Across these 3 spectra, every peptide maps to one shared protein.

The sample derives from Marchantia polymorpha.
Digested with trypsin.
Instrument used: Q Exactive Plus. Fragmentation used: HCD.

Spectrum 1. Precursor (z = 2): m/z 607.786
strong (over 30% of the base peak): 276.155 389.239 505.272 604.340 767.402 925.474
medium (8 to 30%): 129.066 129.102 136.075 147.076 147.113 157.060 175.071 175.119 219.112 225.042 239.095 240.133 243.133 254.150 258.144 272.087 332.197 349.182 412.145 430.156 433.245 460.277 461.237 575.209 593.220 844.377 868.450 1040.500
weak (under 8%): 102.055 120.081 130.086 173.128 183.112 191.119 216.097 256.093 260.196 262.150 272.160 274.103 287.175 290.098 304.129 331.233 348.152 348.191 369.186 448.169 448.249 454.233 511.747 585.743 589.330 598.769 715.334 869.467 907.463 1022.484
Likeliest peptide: SSDGTYVGVSSR - 0.99
Labelled peaks: 136.075 imm Y; 147.076 a2+; 157.060 b2-H2O+; 175.071 b2+; 175.119 y1+; 256.093 int DGT-H2O; 262.150 y2+; 272.087 b3-H2O+; 274.103 int DGT; 290.098 b3+; 349.182 y3+; 430.156 b5-H2O+; 448.169 b5+; 448.249 y4+; 454.233 y9-H2O++; 505.272 y5+; 511.747 y10-H2O++; 593.220 b6-H2O+; 604.340 y6+; 767.402 y7+; 868.450 y8+; 907.463 y9-H2O+; 925.474 y9+; 1022.484 y10-H2O+; 1040.500 y10+

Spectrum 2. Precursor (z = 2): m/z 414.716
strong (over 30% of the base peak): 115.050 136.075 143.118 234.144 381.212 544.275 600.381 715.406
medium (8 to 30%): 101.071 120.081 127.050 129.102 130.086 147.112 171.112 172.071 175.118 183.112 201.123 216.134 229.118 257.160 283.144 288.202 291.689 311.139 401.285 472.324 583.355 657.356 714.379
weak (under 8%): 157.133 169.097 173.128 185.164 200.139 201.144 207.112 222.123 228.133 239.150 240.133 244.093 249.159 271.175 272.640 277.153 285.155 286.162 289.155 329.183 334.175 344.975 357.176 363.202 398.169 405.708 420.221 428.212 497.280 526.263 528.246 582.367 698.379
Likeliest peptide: GGGLYFSK - 0.99
Labelled peaks: 115.050 b2+; 120.081 imm F; 129.102 y1-H2O+; 130.086 y1-NH3+; 136.075 imm Y; 143.118 int GL-CO; 147.112 y1+; 171.112 int GL; 172.071 b3+; 216.134 y2-H2O+; 228.133 int GGL; 234.144 y2+; 249.159 int LY-CO; 257.160 a4+; 272.640 y4++; 277.153 int LY; 283.144 int YF-CO; 285.155 b4+; 311.139 int YF; 329.183 y5++; 334.175 int GLY; 363.202 y3-H2O+; 381.212 y3+; 398.169 int YFS; 405.708 parent-H2O++; 526.263 y4-H2O+; 544.275 y4+; 657.356 y5+; 714.379 y6+
Another precursor seems to contribute: LDQALIR, charge 2, m/z 414.75; its peaks: 175.118 y1+; 229.118 b2+; 288.202 y2+; 357.176 b3+; 401.285 y3+; 428.212 b4+; 472.324 y4+; 600.381 y5+; 715.406 y6+

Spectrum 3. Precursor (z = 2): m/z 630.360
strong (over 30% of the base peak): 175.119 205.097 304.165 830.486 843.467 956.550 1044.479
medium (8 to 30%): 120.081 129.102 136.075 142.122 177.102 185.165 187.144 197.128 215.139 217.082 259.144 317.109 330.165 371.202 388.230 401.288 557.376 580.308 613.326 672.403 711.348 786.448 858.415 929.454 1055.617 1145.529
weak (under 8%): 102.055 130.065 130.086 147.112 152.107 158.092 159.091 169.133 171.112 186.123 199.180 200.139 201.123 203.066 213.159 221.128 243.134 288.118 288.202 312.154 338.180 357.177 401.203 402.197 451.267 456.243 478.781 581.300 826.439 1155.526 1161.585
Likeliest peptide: GFVIGNDGVLLR - 0.99
Labelled peaks: 120.081 imm F; 158.092 y1-NH3+; 171.112 int IG; 175.119 y1+; 177.102 a2+; 185.165 int VI-CO; 205.097 b2+; 213.159 int VI; 288.202 y2+; 304.165 b3+; 401.288 y3+; 478.781 y9++; 557.376 y5+; 672.403 y6+; 786.448 y7+; 826.439 y8-NH3+; 843.467 y8+; 956.550 y9+; 1055.617 y10+

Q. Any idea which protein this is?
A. Photosynthesis system II assembly factor Ycf48/Hcf136-like domain-containing protein (AXG93_2278s1110, A0A176WI58).

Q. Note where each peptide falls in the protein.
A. SSDGTYVGVSSR (288-299), GGGLYFSK (341-348), GFVIGNDGVLLR (422-433).

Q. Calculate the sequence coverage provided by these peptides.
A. Coverage: 32 of 436 residues, 7%.